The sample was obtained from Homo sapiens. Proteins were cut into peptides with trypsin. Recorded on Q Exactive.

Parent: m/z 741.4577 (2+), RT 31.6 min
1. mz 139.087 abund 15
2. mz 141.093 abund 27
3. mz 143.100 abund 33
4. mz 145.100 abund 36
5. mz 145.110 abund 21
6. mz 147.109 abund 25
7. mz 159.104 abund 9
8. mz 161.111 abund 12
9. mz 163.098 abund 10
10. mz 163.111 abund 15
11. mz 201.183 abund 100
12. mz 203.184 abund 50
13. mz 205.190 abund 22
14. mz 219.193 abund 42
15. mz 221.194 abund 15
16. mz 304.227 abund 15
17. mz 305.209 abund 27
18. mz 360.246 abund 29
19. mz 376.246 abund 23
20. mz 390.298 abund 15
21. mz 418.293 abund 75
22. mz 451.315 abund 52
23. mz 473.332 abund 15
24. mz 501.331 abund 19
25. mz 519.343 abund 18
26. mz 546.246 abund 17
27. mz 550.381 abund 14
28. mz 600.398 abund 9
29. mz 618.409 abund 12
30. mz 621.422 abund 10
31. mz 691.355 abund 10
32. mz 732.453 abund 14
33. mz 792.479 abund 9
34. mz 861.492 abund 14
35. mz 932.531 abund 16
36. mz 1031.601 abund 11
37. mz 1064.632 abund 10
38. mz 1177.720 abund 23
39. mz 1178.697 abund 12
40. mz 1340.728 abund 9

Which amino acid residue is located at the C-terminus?
That is lysine (K).

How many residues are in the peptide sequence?
The peptide has 8 residues.

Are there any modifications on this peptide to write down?
Yes, namely an iTRAQ 8-plex tag on the N-terminus and an iTRAQ 8-plex tag on K8.

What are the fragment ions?
451.315 (y1+ +K[+304.2054]), 550.381 (y2+ +V), 621.422 (y3+ +A), 1064.632 (y7+), 418.293 (b1+ +[+304.2054]-L), 519.343 (b2+ +T), 618.409 (b3+ +V), 732.453 (b4+ +N), 861.492 (b5+ +E), 932.531 (b6+ +A), 1031.601 (b7+ +V), 501.331 (b2-H2O+), 600.398 (b3-H2O+), 390.298 (a1+), 305.209 (tag ion)

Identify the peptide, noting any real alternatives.
[+304.2054]-LTVNEAVK[+304.2054]
Assignment confidence: firm, 99%

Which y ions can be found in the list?
y1, y2, y3 and y7.

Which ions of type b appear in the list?
b1, b2, b3, b4, b5, b6 and b7.